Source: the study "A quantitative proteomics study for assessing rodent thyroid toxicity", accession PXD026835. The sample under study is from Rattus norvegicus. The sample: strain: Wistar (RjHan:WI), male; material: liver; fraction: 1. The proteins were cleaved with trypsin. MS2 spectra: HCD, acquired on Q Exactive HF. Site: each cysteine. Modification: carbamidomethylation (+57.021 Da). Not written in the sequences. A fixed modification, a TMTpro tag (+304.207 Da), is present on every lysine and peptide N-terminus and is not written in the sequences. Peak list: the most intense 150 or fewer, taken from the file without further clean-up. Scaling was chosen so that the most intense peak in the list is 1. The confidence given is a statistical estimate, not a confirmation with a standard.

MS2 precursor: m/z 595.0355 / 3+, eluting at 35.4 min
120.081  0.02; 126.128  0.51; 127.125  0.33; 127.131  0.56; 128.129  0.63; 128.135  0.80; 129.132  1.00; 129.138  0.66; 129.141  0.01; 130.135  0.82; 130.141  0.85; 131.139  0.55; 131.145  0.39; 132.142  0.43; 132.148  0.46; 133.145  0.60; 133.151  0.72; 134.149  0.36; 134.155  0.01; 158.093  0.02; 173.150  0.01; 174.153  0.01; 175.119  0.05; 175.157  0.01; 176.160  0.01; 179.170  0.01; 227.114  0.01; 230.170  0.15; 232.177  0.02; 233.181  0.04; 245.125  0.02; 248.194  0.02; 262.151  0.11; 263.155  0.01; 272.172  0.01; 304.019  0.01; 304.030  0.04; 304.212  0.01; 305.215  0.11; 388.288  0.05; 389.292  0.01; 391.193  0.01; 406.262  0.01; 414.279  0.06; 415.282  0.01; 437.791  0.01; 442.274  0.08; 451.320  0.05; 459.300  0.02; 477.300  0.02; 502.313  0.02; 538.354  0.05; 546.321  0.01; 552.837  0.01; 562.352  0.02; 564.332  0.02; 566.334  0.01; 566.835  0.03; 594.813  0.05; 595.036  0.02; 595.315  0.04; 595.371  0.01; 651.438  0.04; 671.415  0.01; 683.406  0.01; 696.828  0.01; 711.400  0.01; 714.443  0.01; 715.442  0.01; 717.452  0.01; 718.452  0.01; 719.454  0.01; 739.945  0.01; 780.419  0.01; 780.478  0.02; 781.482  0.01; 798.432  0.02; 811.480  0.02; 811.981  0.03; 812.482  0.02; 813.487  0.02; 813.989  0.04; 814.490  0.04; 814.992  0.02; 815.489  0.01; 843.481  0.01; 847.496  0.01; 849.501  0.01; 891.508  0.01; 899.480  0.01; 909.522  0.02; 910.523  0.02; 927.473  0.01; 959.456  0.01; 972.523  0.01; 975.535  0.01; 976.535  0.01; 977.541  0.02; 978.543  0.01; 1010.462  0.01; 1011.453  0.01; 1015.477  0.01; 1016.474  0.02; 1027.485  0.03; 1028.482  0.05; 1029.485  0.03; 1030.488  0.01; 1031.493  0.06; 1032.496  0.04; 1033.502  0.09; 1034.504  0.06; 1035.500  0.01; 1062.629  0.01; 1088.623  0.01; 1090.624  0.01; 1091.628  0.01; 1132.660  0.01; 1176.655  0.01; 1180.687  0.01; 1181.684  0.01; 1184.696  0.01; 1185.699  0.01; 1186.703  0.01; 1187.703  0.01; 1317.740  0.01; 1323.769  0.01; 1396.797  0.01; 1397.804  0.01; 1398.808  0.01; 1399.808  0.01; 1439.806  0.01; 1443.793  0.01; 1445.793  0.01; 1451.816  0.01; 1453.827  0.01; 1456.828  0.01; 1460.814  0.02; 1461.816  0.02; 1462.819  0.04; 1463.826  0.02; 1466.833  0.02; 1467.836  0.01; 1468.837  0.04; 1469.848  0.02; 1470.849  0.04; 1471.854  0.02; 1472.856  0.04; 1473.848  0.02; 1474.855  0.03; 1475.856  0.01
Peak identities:
mz,ion
126.128,tag reporter
127.125,tag reporter
127.131,tag reporter
128.129,tag reporter
128.135,tag reporter
129.132,tag reporter
129.138,tag reporter
129.141,tag reporter
130.135,tag reporter
130.141,tag reporter
131.139,tag reporter
131.145,tag reporter
132.142,tag reporter
132.148,tag reporter
133.145,tag reporter
133.151,tag reporter
134.149,tag reporter
134.155,tag reporter
305.215,whole tag
414.279,a1
415.282,a1 iso1
437.791,b2(2+)
442.274,b1
451.320,y1
502.313,b3(2+)
538.354,y2
566.835,b4(2+)
595.036,prec(3+)
595.371,prec(3+) iso1
651.438,y3
671.415,y6(2+)
780.478,y4
781.482,y4 iso1
891.508,y5-H2O
909.522,y5
910.523,y5 iso1
1132.660,b4
Hits:
1. HKEELSK (very high)
Chemical formula: C61[13C]21H138N14[15N]6O22
Precursor mass error: +1.4 ppm
Matched intensity: 82%
Bonds covered: 6 of 6
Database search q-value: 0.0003
Taxon: Rattus norvegicus
Observed mass: 1782.085 Da
Residues whose order the peaks leave open: none